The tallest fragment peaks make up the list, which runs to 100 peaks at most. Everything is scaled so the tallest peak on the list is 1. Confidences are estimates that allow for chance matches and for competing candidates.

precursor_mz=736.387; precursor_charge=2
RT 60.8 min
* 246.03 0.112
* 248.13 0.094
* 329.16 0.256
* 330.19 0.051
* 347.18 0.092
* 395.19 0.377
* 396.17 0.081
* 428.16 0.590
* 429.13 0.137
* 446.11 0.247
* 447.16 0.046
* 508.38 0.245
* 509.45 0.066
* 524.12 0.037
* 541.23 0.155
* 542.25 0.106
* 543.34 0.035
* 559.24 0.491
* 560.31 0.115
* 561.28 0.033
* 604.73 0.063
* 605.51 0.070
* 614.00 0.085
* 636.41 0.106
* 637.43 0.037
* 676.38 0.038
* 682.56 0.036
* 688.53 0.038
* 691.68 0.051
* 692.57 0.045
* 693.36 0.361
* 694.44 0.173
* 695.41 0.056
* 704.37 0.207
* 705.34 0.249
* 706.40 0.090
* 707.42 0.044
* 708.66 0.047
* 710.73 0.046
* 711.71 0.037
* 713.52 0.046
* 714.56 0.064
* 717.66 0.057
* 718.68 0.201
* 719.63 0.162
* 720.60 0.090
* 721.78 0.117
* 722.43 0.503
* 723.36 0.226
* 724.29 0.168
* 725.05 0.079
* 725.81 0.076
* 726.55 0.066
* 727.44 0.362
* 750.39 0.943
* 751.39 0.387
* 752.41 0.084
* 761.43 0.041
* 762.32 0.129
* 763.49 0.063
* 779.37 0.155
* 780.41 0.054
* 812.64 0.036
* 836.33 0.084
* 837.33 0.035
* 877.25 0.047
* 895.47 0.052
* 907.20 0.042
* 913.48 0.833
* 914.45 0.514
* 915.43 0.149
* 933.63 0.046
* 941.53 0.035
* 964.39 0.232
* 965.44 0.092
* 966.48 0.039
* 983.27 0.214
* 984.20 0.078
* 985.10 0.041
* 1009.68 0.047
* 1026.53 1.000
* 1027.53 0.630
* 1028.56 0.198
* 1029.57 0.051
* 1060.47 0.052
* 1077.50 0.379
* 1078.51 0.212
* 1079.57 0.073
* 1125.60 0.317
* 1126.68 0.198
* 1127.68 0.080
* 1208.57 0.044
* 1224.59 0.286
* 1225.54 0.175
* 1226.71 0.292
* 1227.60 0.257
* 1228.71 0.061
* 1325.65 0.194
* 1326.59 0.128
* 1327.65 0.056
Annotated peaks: {"b2": 246.03, "y2": 248.13, "b3-H2O": 329.16, "b3 or y6²⁺": 347.18, "y3": 395.19, "y3 13C": 396.17, "b4-H2O": 428.16, "b4": 446.11, "b4 13C": 447.16, "y4": 508.38, "y4 13C": 509.45, "b5-H2O": 541.23, "b5": 559.24, "b5 13C": 560.31, "y11²⁺": 614.00, "y5": 636.41, "y5 13C": 637.43, "y6-NH3": 676.38, "y6": 693.36, "y6 13C": 694.44, "b6-H2O": 704.37, "b6-NH3": 705.34, "b6-NH3 13C": 706.40, "b6": 722.43, "b6 13C": 723.36, "parent-H2O²⁺": 727.44, "y7": 750.39, "y7 13C": 751.39, "b7-H2O": 761.43, "b7-NH3": 762.32, "b7-NH3 13C": 763.49, "b7": 779.37, "b7 13C": 780.41, "b8": 836.33, "b8 13C": 837.33, "y8-H2O": 895.47, "y8": 913.48, "y8 13C": 914.45, "b9": 964.39, "b9 13C": 965.44, "y9": 1026.53, "y9 13C": 1027.53, "b10-NH3": 1060.47, "b10": 1077.50, "b10 13C": 1078.51, "y10": 1125.60, "y10 13C": 1126.68, "y11-H2O": 1208.57, "b11": 1224.59, "b11 13C": 1225.54, "y11": 1226.71, "y11 13C": 1227.60, "b12": 1325.65, "b12 13C": 1326.59}
Assignment: NMTVIYGGQIFTK (99%)
Formula: C67H106N16O19S; Calculated mass: 1470.7541 Da; Explained intensity: 79%; Cleavages seen: 11 of 12; Precursor neutral mass: 1470.759 Da

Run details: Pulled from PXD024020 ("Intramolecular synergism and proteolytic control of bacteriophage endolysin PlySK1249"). The study's record names Streptococcus agalactiae FSL S3-026 and Streptococcus dysgalactiae subsp. equisimilis SK1249. Peptidoglycan digests were filtered (5 kDa) and C18-desalted; gel bands and FASP-digested fractions were trypsin-digested. Nano-LC C18 reversed phase, data-dependent HCD on Q Exactive Plus or Orbitrap Fusion. Peptides were generated by digestion with trypsin. Low-resolution MS/MS; allow 0.5 m/z on fragment masses.